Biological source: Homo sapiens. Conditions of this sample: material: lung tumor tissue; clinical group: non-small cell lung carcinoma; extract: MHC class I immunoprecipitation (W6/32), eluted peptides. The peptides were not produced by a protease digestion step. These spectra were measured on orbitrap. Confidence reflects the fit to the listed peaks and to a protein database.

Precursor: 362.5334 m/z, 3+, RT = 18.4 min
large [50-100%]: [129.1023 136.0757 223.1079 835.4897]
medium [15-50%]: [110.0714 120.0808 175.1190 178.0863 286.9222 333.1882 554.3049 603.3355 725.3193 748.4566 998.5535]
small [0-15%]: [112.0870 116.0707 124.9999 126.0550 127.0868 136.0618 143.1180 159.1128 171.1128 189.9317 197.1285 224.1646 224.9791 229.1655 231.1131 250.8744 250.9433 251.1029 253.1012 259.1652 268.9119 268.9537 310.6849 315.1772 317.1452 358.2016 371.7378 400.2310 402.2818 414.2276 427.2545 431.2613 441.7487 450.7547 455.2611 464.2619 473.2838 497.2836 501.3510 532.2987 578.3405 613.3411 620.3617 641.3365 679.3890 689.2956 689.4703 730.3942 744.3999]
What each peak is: immonium R-NH3 = 112.0870 | immonium F = 120.0808 | immonium Y = 136.0757 | y1 = 175.1190 | a2 = 223.1079 | b2 = 251.1029 | y5 2+ = 310.6849 | y4-NH3 = 532.2987 | y5-NH3 = 603.3355 | y5 = 620.3617 | y6 = 748.4566 | y7 = 835.4897 | y8 = 998.5535
Leading candidate: SYSKAFARR (prob. 99%)
Modifications: none; Formula: C48H76N16O13; Precursor error: +0.5 ppm; Cleavages seen: 5 of 8; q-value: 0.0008; Taxon: Homo sapiens; Observed mass: 1084.578 Da